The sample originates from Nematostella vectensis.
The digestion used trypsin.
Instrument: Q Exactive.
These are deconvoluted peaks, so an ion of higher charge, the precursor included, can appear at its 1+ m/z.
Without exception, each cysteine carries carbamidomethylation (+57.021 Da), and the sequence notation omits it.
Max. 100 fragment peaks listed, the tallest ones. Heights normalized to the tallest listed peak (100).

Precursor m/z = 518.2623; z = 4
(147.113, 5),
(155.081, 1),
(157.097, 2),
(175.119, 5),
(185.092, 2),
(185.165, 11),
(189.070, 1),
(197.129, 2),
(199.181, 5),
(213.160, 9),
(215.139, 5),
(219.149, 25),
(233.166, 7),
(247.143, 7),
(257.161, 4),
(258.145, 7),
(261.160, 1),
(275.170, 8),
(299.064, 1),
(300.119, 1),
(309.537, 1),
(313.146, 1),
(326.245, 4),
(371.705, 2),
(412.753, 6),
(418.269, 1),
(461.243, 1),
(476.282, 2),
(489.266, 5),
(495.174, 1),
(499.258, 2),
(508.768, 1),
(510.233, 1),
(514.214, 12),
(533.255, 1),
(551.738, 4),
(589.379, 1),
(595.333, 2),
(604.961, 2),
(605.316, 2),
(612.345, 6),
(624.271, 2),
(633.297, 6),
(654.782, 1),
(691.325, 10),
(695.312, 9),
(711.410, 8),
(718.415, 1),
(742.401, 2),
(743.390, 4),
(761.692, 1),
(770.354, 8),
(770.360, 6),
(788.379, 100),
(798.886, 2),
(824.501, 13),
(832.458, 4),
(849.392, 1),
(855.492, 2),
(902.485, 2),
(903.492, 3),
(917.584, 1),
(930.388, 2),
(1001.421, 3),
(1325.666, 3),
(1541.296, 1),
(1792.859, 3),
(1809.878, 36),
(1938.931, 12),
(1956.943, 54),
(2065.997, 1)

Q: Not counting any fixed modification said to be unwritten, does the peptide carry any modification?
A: No, nothing to report.

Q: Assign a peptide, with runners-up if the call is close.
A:
1) IFGRPGVQLTACHDNQTR	confident, 99%

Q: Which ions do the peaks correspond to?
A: 175.119 y1, 633.297 y5, 770.354 y6, 930.388 y7, 1001.421 y8, 551.738 y9++, 798.886 y14++, 1809.878 y16, 1956.943 y17, 261.160 b2, 855.492 b8, 1792.859 y16-NH3, 1938.931 y17-H2O, 476.282 b9-NH3++, 233.166 a2